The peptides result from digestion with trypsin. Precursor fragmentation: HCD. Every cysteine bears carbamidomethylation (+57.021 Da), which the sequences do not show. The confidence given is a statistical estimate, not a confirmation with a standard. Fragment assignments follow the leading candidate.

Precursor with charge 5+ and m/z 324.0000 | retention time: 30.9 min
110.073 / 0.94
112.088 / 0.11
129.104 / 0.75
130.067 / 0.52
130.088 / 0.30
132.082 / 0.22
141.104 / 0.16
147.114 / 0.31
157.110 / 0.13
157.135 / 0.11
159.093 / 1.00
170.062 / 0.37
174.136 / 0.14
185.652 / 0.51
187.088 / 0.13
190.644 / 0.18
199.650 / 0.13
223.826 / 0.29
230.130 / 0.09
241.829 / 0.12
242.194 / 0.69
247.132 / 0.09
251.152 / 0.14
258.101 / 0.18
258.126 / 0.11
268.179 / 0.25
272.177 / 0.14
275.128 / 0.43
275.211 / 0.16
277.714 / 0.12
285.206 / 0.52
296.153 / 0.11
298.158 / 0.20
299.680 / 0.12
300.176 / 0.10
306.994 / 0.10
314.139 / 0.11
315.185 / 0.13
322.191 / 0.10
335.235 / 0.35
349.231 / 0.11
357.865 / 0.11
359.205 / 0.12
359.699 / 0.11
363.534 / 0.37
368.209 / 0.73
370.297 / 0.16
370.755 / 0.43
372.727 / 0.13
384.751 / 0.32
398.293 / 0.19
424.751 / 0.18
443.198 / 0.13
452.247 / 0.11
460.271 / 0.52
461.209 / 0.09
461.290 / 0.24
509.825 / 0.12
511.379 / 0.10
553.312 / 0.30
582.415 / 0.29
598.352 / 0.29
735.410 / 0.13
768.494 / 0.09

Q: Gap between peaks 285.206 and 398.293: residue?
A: The two peaks differ by 113.087; this matches leucine or isoleucine (L/I), residue mass 113.084.

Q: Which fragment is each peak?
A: {"imm. H": 110.073, "imm. R-17": 112.088, "y1-18": 129.104, "y1-17": 130.088, "y1": 147.114, "imm. W": 159.093, "b3-18^2": 190.644, "b3^2": 199.650, "int(WA-28)": 230.130, "int(HH-28)": 247.132, "int(IH)": 251.152, "int(WA)": 258.126, "b2-17": 268.179, "int(LW-28)": 272.177, "int(HH)": 275.128, "y2": 275.211, "b2": 285.206, "y4^2": 299.680, "int(LW)": 300.176, "int(WK)": 315.185, "int(AIH)": 322.191, "b5^2": 349.231, "y5-17^2": 359.699, "y5^2": 368.209, "a3": 370.297, "b6^2": 384.751, "b3": 398.293, "y6^2": 424.751, "int(HWK)": 452.247, "y7^2": 460.271, "int(HHW)": 461.209, "y3": 461.290, "b8^2": 509.825, "b4": 511.379, "y8^2": 553.312, "y4": 598.352, "y5": 735.410, "b6": 768.494}

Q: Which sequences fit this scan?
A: RKLLWAIHHWKK - 0.99

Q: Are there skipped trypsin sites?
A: Missed cleavage count: 3; located after R1, K2 and K11.

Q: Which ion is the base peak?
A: m/z 159.093 is due to imm. W, that is, the immonium ion of tryptophan.